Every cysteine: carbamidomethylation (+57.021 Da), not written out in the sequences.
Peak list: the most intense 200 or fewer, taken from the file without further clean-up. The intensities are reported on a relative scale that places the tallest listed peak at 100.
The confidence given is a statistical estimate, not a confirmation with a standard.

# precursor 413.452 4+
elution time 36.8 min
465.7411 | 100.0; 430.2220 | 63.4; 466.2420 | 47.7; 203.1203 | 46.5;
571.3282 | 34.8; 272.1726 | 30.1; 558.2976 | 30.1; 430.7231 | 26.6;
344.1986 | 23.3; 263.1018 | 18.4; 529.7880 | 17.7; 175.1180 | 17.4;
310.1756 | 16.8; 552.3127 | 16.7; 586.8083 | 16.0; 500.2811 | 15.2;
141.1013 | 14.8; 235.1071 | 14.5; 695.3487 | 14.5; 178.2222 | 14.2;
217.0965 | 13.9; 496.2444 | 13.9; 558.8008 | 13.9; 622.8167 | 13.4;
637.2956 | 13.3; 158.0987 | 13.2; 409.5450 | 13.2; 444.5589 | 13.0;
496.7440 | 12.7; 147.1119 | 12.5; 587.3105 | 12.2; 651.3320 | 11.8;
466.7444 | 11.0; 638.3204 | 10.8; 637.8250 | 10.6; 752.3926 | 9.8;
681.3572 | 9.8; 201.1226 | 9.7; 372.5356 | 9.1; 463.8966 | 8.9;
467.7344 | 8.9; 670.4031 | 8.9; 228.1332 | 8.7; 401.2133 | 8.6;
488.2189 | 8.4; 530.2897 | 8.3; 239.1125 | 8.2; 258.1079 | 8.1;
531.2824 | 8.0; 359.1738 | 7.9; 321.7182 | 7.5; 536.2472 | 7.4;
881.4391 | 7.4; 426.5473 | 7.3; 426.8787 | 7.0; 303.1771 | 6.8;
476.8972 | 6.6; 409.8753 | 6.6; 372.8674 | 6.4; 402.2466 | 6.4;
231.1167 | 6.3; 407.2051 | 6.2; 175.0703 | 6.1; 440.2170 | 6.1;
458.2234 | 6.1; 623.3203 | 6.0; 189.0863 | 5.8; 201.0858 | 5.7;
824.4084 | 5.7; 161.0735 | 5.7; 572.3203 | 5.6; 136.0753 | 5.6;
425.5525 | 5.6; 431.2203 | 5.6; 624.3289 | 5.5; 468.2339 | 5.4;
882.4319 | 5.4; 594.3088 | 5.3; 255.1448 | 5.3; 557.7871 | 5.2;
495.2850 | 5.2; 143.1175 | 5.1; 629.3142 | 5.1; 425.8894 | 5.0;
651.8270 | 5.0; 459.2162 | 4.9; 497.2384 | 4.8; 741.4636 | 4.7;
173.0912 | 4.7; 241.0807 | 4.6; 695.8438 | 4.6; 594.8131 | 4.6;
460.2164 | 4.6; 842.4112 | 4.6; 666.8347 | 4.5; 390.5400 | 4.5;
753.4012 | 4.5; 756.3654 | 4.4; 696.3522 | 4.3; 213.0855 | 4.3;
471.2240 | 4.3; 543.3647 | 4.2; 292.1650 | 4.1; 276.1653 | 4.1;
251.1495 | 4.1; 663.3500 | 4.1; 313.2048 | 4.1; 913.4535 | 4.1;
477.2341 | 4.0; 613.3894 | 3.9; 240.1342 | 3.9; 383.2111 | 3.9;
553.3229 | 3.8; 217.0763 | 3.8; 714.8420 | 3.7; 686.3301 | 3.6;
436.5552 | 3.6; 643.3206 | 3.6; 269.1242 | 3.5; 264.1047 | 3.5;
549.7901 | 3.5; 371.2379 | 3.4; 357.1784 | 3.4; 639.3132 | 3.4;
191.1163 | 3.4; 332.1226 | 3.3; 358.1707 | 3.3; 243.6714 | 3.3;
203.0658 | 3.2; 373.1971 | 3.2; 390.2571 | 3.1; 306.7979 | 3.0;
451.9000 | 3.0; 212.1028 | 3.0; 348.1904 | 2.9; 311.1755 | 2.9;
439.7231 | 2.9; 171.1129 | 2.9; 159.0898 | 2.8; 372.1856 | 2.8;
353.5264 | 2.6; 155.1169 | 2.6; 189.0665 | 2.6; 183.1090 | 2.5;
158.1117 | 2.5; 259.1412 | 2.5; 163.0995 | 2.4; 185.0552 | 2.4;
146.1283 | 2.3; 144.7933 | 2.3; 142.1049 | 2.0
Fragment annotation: 175.1180 y1 +R, 303.1771 y2 +Q, 402.2466 y3 +V, 531.2824 y4 +E, 344.1986 y5(2+) +R, 430.2220 y7(2+) +GD, 465.7411 y8(2+) +A, 586.8083 y9(2+) +K[GG], 651.3320 y10(2+) +E, 263.1018 b2 +FD, 842.4112 y7-NH3, 913.4535 y8-NH3, 686.3301 y11-NH3(2+), 332.1226 b3-H2O, 235.1071 a2, 357.1784 internal EVQ, 459.2162 internal SEK[GG], 264.1047 b2 13C, 430.7231 y7(2+) 13C, 431.2203 y7(2+) 13C2, 466.2420 y8(2+) 13C, 466.7444 y8(2+) 13C2, 587.3105 y9(2+) 13C
Candidate peptides:
- FDSEK[GG]AGDREVQR (confidence 0.99)
PTMs: a diglycine remnant of ubiquitin on K5; Monoisotopic mass: 1649.7758 Da; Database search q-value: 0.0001; Organism: Homo sapiens; Stretches of unproven order: F1-D2, G7-D8

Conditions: The sample was obtained from Homo sapiens. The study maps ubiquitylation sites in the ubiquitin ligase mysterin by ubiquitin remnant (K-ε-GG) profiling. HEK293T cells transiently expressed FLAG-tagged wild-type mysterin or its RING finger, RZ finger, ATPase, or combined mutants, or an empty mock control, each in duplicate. Experimental condition: strain: HEK293T; material: cells; genotype: mysterin RING finger mutant (H4014N) overexpression; extract: K-ε-GG ubiquitin remnant peptide enrichment. The proteins were cleaved with trypsin. Mass spectrometer Orbitrap Fusion Lumos, fragmentation HCD.